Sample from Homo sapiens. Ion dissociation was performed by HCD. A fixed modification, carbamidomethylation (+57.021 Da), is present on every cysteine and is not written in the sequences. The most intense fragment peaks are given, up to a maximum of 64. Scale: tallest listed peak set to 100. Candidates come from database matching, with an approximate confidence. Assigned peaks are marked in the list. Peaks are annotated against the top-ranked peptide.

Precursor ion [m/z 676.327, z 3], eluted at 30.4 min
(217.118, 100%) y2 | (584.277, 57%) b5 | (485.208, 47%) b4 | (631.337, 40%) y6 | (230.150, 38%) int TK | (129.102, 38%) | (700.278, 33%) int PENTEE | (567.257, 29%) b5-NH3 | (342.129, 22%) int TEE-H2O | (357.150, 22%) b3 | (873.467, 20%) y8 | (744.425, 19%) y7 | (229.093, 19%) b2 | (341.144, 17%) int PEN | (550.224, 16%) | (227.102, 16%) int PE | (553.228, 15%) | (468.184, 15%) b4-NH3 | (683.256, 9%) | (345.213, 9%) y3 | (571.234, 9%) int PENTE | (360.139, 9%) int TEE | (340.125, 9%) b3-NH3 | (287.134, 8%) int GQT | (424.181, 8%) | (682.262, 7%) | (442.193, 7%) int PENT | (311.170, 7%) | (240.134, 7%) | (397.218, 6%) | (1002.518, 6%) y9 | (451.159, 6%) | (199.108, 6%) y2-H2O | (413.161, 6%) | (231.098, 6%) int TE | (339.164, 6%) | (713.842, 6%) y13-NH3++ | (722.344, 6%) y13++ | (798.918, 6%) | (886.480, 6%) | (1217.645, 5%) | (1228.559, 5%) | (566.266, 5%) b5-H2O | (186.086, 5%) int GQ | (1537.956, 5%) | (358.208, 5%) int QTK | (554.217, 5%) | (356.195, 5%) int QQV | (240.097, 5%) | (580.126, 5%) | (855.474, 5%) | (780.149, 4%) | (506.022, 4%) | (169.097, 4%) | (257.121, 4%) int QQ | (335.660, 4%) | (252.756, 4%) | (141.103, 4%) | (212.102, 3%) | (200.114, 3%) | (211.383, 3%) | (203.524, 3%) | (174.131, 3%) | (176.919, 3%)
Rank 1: NNQQVPENTEELGQTKPT
Confidence: 0.99
Other candidates: none found
Formula: C83H135N25O34 | Calculated mass: 2025.9603 Da | Protein: THUMP domain-containing protein 1 (THUMPD1, Q9NXG2) | Location: 305-322